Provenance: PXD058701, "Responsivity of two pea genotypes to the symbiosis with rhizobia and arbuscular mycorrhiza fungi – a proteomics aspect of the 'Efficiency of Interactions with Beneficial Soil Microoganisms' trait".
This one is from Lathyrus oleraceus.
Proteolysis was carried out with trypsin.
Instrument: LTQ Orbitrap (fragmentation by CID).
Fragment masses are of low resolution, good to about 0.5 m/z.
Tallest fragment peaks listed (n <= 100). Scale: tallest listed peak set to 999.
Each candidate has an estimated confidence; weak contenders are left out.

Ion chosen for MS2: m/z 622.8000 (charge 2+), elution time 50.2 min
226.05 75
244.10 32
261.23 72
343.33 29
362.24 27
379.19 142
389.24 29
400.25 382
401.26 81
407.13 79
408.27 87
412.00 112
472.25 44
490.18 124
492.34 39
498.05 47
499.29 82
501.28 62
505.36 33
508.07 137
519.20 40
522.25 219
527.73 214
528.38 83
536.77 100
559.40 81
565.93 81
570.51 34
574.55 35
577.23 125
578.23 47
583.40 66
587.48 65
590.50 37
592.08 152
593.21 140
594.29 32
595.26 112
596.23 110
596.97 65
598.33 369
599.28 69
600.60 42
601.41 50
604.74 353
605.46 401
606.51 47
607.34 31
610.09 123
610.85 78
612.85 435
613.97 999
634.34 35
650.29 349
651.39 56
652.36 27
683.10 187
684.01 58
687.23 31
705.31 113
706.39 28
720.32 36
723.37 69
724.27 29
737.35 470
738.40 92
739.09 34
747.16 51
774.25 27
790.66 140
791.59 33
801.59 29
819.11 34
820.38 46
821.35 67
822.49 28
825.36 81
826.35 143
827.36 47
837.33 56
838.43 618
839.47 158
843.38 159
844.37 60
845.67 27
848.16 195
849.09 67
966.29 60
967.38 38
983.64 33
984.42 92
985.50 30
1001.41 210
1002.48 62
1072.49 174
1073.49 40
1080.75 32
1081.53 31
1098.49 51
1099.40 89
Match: ATAYTSGANFNK (prob. 99%)
Monoisotopic mass: 1243.5833 Da
Mass error: +1.7 ppm
Share of listed intensity explained: 47%
Order taken from the database: A1-T2, G7-A8
Annotated peaks:
b3-H2O+: 226.05
y2+: 261.23
a4+: 379.19
b4-H2O+: 389.24
b4+: 407.13
y3+: 408.27
b5-H2O+: 490.18
b5+: 508.07
y4+: 522.25
y10++: 536.77
b6-H2O+: 577.23
b6-H2O+ M+1: 578.23
b6+: 595.26
prec-H2O++: 613.97
b7-H2O+: 634.34
y6+: 650.29
y6+ M+1: 651.39
b8-H2O+: 705.31
b8-H2O+ M+1: 706.39
y7-NH3+: 720.32
b8+: 723.37
b8+ M+1: 724.27
y7+: 737.35
y7+ M+1: 738.40
y8-NH3+: 821.35
y8-NH3+ M+1: 822.49
b9+: 837.33
y8+: 838.43
y8+ M+1: 839.47
b10+: 984.42
b10+ M+1: 985.50
y9+: 1001.41
y9+ M+1: 1002.48
y10+: 1072.49
y10+ M+1: 1073.49
b11+: 1098.49